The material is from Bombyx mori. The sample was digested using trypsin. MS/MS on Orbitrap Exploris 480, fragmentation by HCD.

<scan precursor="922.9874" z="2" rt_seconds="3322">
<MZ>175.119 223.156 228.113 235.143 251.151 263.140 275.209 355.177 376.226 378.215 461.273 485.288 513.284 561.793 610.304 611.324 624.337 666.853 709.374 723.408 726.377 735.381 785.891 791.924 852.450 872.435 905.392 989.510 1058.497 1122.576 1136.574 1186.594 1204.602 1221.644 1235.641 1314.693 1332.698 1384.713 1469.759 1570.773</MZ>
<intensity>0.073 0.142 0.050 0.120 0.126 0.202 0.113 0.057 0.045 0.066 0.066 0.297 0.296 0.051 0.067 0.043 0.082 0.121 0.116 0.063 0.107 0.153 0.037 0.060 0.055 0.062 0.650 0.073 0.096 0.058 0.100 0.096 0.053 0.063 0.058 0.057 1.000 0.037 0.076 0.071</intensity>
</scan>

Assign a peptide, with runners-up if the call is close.
YVLHPVFHEVYGEKK, probability 0.99

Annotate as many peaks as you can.
223.16 -> int. LH-28, 235.14 -> a2, 251.15 -> int. LH, 263.14 -> b2, 275.21 -> y2, 376.23 -> b3, 461.27 -> y4, 485.29 -> a4, 513.28 -> b4, 561.79 -> b9^2+, 610.30 -> int. PVFHE, 611.32 -> b10^2+, 624.34 -> y5, 666.85 -> y11^2+, 723.41 -> y6, 726.38 -> y12-18^2+, 735.38 -> y12^2+, 785.89 -> b13^2+, 791.92 -> y13^2+, 852.45 -> y7, 989.51 -> y8, 1122.58 -> b9, 1136.57 -> y9, 1221.64 -> b10, 1235.64 -> y10, 1314.69 -> y11-18, 1332.70 -> y11, 1384.71 -> b11, 1469.76 -> y12, 1570.77 -> b13

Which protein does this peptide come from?
Transferrin (692564, O97158), residues 437 to 451.

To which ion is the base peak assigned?
Ion: y11. m/z: 1332.698. Corresponds to the last 11 residues (PVFHEVYGEKK), charge 1+.

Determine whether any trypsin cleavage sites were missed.
1, after K14.

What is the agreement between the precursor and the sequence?
The deviation from the calculated m/z of 922.9883 is -1.0 ppm.